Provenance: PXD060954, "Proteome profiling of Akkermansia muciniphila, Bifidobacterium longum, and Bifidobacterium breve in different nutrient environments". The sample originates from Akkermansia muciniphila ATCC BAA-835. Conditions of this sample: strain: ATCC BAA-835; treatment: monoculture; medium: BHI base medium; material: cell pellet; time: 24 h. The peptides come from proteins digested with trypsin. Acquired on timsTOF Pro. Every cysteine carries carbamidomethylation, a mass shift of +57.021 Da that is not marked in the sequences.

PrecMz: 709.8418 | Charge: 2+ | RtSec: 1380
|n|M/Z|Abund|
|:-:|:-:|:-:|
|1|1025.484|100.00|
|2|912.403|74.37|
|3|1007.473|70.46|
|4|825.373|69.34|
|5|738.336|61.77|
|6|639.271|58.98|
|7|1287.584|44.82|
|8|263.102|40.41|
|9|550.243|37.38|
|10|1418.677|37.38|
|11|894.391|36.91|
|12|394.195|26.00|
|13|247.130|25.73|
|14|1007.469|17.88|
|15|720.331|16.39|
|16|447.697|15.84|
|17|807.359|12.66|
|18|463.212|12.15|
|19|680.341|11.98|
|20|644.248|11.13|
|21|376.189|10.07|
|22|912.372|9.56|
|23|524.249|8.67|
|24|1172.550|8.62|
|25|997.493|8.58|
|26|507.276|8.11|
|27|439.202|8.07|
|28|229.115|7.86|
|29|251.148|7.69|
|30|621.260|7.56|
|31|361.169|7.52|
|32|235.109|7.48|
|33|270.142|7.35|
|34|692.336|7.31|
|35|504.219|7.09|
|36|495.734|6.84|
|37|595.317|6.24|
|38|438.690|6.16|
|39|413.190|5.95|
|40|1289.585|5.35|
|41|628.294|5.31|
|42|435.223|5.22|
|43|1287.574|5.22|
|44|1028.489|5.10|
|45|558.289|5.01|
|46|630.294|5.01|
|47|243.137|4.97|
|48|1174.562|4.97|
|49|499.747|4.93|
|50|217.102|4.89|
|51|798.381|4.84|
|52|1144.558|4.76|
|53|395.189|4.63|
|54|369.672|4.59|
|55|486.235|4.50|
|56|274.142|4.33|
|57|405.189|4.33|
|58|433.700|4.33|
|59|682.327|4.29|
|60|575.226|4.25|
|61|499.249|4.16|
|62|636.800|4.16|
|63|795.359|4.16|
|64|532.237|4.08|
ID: IHDGESVSSLFDI
Confidence in the match: very high, 99%
Calculated mass: 1417.6725 Da
Precursor mass error: -2.4 ppm
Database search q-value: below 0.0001
Protein match: Ribose-phosphate pyrophosphokinase (prs, B2UL20)
Position in protein: 297-309
Species: Akkermansia muciniphila
Order not shown by the fragments: I1-H2, D3-S6
Identified fragments: y2+ at 247.13; y3+ at 394.20; y4+ at 507.28; b2+ at 251.15; b6+ at 639.27; b7+ at 738.34; b7++ at 369.67; b8+ at 825.37; b8++ at 413.19; b9+ at 912.40; b10+ at 1025.48; b11+ at 1172.55; b12+ at 1287.58; y2-H2O+ at 229.12; y3-H2O+ at 376.19; b4-H2O+ at 405.19; b6-H2O+ at 621.26; b7-H2O+ at 720.33; b8-H2O+ at 807.36; b9-H2O+ at 894.39; b9-H2O++ at 447.70; b10-H2O+ at 1007.47; a10+ at 997.49; a11+ at 1144.56; precursor+ at 1418.68; int. FD-CO at 235.11; int. FD at 263.10; int. SVSS at 361.17; int. SSLF at 435.22